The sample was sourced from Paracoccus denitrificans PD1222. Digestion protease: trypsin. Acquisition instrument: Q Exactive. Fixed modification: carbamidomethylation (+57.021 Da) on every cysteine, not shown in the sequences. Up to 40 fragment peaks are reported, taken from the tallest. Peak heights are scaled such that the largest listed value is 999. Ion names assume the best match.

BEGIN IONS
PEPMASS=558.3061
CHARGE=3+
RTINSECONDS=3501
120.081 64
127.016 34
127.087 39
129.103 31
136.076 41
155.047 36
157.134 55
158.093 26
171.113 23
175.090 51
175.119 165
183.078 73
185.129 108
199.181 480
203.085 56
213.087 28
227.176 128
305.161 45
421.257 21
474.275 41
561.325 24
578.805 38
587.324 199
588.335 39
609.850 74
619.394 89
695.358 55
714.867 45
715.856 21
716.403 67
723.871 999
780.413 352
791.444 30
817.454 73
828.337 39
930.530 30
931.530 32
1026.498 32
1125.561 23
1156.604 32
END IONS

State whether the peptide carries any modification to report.
No reportable modification.

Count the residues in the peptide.
15 residues in total.

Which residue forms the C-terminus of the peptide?
Residue: arginine (R).

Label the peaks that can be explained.
- 175.119: y1 +R
- 421.257: y3 +VF
- 619.394: y5 +VV
- 791.444: y7 +GD
- 474.275: y8++ +R
- 587.324: y10++ +PE
- 695.358: y12++ +SE
- 723.871: y13++ +G
- 780.413: y14++ +L
- 227.176: b2 +IL
- 158.093: y1-NH3
- 305.161: y2-NH3
- 716.403: y6-H2O
- 1156.604: y10-NH3
- 578.805: y10-NH3++
- 714.867: y13-H2O++
- 199.181: a2
- 171.113: internal LG
- 120.081: imm. F

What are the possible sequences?
ILGSEPERGDVVVFR - confident

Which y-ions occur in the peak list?
y1, y3, y5, y7, y8, y10, y12, y13 and y14.

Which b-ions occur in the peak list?
b2.

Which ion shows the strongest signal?
The peak at m/z 723.871 belongs to y13++, i.e. the last 13 residues (GSEPERGDVVVFR), charge 2+.